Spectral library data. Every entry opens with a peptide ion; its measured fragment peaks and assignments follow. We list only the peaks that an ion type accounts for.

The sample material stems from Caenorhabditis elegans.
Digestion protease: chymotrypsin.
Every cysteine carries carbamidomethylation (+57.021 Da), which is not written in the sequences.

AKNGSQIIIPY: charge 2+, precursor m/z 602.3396
182.081 2 y(1)
279.134 100 y(2)
386.203 2 internal GSQI
387.162 4 internal NGSQ
569.269 2 b(6)-NH3
586.295 7 b(6)
671.383 7 a(7)
681.370 3 b(7)-H2O
699.379 17 b(7)
784.469 4 a(8)
794.452 3 b(8)-H2O
812.464 15 b(8)
897.551 3 a(9)
925.546 6 b(9)
Reliability: 99%

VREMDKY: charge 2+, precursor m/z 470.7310
136.076 40 immonium Y
182.081 24 y(1)
239.151 27 b(2)-NH3
256.177 10 b(2)
293.150 4 y(2)-NH3
310.177 6 y(2)
357.225 7 a(3)
368.194 15 b(3)-NH3
385.220 19 b(3)
488.266 19 a(4)
499.235 2 b(4)-NH3
516.261 19 b(4)
532.220 4 internal REMD
613.278 2 b(5)-H2O
631.288 100 b(5)
741.373 3 b(6)-H2O
759.384 19 b(6)
Reliability: 99%

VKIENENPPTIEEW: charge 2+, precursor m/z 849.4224
159.092 29 immonium W
205.097 100 y(1)
215.139 17 internal TI
226.082 18 internal EN-H2O
228.171 21 b(2)
231.098 15 internal EE-CO
241.082 22 internal EE-H2O
243.134 30 internal IE
244.093 22 internal EN
259.093 24 internal EE
278.150 30 internal PPT-H2O
296.161 28 internal PPT
316.129 80 y(2)-H2O
341.255 11 b(3)
355.125 14 internal ENE-H2O
373.136 13 internal ENE
409.245 16 internal PPTI
441.235 12 internal PTIE
470.298 14 b(4)
538.288 51 internal PPTIE
570.278 12 internal PTIEE
667.330 36 internal PPTIEE
713.384 18 b(6)
810.404 21 b(7)-NH3
827.426 81 b(7)
871.420 68 y(7)
924.480 17 b(8)
1104.570 27 b(10)-H2O
1122.581 25 b(10)
1235.662 11 b(11)
Reliability: 99%